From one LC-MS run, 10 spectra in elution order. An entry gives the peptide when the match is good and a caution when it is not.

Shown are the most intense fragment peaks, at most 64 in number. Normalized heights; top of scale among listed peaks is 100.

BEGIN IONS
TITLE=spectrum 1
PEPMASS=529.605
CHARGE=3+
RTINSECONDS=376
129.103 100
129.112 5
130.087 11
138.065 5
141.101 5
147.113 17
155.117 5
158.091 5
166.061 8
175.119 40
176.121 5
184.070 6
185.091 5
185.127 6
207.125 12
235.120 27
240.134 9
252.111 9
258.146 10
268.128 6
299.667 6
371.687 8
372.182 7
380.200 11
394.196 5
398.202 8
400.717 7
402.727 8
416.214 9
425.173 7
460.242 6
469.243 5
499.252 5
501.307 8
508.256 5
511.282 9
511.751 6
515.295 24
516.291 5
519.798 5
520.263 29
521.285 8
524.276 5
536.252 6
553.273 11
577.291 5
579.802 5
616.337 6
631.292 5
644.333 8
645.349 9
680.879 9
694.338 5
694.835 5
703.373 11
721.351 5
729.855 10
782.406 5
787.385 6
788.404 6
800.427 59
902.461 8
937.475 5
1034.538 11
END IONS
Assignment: KATDHPHPSTPATAR (99%)
Peak identities: 800.43: y8, 175.12: y1, 515.30: y5, 1034.54: y10, 703.37: y7, 553.27: b5, 258.15: y5 2+, 729.86: y14 2+, 416.21: b4, 398.20: b4-H2O, 400.72: y8 2+, 460.24: y9-H2O 2+, 787.39: b7, 536.25: b5-NH3, 616.34: y6, 299.67: y6-H2O 2+, 158.09: y1-NH3, 937.48: y9, 469.24: y9 2+, 782.41: y8-H2O, 694.84: y13 2+ isotope, 577.29: y11-H2O 2+, 721.35: y14-NH3 2+, 176.12: y1 isotope, 694.34: y13 2+, 394.20: b7 2+

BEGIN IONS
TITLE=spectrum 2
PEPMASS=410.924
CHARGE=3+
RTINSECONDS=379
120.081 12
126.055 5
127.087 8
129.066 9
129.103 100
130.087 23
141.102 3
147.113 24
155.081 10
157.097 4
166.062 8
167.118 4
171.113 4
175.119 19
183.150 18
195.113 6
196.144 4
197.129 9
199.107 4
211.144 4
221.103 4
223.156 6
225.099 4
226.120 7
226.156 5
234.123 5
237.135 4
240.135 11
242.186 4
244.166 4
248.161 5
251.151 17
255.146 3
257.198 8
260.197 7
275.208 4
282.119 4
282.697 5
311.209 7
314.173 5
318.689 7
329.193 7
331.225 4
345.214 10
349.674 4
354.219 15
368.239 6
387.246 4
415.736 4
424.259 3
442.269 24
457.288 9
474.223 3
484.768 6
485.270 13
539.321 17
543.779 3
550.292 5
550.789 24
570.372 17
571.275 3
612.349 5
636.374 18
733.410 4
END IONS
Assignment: AGPIKKPPPPTK (99%)
Peak identities: 129.10: y1-H2O, 442.27: y4, 147.11: y1, 130.09: y1-NH3, 636.37: y6, 539.32: y5, 345.21: y3, 129.07: b2, 318.69: y6 2+, 226.12: b3, 368.24: y10 3+, 248.16: y2, 387.25: y11 3+, 424.26: y4-H2O

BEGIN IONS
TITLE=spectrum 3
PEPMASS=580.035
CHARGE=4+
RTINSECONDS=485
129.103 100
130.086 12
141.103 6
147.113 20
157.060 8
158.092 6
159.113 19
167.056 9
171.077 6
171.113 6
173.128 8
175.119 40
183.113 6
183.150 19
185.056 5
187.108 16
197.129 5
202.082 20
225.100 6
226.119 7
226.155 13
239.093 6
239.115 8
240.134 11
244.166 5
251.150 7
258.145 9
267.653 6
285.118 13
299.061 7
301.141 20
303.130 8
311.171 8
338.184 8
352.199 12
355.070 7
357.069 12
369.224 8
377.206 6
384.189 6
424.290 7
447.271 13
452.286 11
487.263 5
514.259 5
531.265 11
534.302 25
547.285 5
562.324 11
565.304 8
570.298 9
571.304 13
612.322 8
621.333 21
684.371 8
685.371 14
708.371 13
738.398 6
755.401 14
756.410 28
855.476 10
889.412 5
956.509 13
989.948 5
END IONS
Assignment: KPLTTSGFHHSEEGTSSSGSKR (90%)
Peak identities: 175.12: y1, 534.30: y5, 621.33: y6, 447.27: y4, 226.16: b2, 708.37: y7, 311.17: y6 2+, 267.65: y5 2+, 158.09: y1-NH3, 989.95: y19 2+

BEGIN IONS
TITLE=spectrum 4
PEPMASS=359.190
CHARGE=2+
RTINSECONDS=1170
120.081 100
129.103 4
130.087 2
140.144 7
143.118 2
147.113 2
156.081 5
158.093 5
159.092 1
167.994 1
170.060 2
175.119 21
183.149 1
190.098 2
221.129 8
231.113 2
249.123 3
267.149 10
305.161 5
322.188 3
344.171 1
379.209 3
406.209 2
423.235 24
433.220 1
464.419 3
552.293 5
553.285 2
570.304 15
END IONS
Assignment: unknown

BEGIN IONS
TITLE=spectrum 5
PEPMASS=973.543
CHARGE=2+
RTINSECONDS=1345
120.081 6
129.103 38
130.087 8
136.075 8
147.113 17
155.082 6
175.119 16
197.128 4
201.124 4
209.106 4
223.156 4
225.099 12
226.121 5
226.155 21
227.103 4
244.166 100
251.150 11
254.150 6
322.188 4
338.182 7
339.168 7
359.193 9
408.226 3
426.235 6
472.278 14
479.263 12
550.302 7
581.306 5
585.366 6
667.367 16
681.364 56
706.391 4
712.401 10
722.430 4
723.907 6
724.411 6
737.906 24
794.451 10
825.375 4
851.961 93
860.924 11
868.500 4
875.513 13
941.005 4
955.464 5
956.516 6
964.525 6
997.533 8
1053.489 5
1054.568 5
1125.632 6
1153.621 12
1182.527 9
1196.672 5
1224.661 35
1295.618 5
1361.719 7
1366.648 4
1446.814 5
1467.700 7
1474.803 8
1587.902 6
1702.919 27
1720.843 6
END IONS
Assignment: ALERLEGVEGVAHIIDPK (99%)
Peak identities: 244.17: y2, 851.96: b16 2+, 681.36: b13 2+, 129.10: y1-H2O, 1224.66: b12, 1702.92: b16, 737.91: b14 2+, 226.16: y2-H2O, 147.11: y1, 472.28: y4, 1153.62: b11, 479.26: int(HIID), 251.15: int(HI), 794.45: b15 2+, 712.40: b6, 359.19: y3, 997.53: b9, 1474.80: b14, 130.09: y1-NH3, 1361.72: b13, 1587.90: b15, 585.37: y5, 1125.63: a11, 1196.67: a12, 1446.81: a14, 223.16: int(HI-CO), 209.11: int(AH)
Likely interfering peptide: KVPGVTAIELDEDTGTFR, charge 2, m/z 974.51; its peaks: 175.12: y1, 322.19: y2, 581.31: y5, 825.38: y7, 1053.49: y9, 1182.53: y10, 1295.62: y11, 1366.65: y12, 1467.70: y13, 1720.84: y16

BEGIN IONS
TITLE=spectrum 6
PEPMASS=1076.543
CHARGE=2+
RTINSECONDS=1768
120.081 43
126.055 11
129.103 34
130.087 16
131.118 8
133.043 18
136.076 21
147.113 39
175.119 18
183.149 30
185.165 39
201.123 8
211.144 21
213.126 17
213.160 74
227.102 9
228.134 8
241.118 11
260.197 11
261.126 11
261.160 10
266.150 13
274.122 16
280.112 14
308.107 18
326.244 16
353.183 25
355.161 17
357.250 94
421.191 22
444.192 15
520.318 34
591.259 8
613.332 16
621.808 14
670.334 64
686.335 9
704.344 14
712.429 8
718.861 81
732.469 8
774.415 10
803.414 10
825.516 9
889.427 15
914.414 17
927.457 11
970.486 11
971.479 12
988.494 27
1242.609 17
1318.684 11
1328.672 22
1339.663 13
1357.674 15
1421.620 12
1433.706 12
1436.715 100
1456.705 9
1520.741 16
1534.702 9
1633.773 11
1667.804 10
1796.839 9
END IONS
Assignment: VLLC[+57.0215]FSNGNHYDIVYPIK (90%)
Peak identities: 357.25: y3, 213.16: b2, 120.08: F immonium, 147.11: y1, 185.17: a2, 129.10: y1-H2O, 520.32: y4, 421.19: int(LC[+57.0215]F), 136.08: Y immonium, 133.04: C(cam) immonium, 130.09: y1-NH3, 326.24: b3, 889.43: b15-H2O 2+, 1318.68: y11, 260.20: y2, 732.47: y6

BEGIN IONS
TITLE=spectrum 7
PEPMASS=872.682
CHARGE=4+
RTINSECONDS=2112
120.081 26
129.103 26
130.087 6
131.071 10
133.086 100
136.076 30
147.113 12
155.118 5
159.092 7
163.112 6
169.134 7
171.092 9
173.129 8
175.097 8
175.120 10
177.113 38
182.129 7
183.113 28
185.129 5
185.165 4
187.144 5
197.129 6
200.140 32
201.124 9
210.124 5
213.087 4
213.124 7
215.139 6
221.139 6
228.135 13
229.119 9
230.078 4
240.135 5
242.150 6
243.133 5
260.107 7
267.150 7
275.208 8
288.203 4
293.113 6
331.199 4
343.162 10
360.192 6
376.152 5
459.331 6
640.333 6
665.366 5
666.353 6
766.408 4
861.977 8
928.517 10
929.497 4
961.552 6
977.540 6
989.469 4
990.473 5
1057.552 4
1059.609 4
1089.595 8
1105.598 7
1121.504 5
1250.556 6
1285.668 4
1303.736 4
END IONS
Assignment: none found

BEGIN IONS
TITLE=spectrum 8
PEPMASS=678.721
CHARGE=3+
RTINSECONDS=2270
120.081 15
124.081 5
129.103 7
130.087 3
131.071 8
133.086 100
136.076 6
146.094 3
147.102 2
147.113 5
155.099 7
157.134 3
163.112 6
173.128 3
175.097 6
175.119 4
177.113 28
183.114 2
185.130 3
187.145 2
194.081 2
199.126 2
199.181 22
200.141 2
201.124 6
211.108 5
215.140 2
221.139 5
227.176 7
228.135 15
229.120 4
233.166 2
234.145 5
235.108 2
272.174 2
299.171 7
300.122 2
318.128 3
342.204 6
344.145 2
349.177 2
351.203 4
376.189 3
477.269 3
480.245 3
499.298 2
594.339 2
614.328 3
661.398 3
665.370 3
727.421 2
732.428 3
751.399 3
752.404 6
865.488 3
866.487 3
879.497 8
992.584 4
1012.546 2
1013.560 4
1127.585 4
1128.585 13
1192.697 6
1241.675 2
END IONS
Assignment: VQALTTDISLIFAALKDSK (99%)
Peak identities: 120.08: F immonium, 228.14: b2, 879.50: y8, 129.10: y1-H2O, 299.17: b3, 1192.70: y11, 211.11: b2-NH3, 147.11: y1, 234.15: y2, 992.58: y9, 732.43: y7, 130.09: y1-NH3, 318.13: int(TTD), 477.27: y4, 300.12: int(TTD-H2O), 200.14: a2

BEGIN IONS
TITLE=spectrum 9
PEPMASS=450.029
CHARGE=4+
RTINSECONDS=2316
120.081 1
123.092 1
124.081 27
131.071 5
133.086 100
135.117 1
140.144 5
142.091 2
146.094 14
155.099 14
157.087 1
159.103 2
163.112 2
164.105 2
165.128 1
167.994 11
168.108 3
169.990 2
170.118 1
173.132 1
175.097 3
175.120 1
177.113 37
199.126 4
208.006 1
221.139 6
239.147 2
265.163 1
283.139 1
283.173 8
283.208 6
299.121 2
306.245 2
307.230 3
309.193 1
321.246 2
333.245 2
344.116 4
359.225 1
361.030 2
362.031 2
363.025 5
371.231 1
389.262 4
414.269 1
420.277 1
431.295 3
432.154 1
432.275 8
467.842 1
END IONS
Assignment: unassigned

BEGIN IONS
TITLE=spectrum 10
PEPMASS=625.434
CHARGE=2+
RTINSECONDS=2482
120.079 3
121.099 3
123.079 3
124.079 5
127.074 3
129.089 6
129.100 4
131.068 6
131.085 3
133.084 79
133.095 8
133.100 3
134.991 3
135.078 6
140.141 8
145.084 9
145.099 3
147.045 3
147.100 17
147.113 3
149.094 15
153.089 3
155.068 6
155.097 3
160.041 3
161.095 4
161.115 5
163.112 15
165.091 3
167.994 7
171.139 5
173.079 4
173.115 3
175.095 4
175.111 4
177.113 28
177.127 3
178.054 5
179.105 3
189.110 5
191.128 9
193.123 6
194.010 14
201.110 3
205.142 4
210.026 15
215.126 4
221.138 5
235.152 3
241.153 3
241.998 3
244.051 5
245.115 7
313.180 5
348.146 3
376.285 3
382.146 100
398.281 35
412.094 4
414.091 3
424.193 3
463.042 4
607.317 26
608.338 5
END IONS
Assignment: no peptide assigned

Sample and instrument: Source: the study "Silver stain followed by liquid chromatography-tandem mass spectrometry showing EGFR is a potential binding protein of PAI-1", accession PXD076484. The sample derives from Homo sapiens. Sample details: strain: Panc-1; material: pancreatic ductal adenocarcinoma cells; treatment: pull-down with bait Flag-PAI-1; extract: anti-Flag immunoprecipitate. The digestion used trypsin. The measurements used Q Exactive Plus as the mass spectrometer and HCD for fragmentation.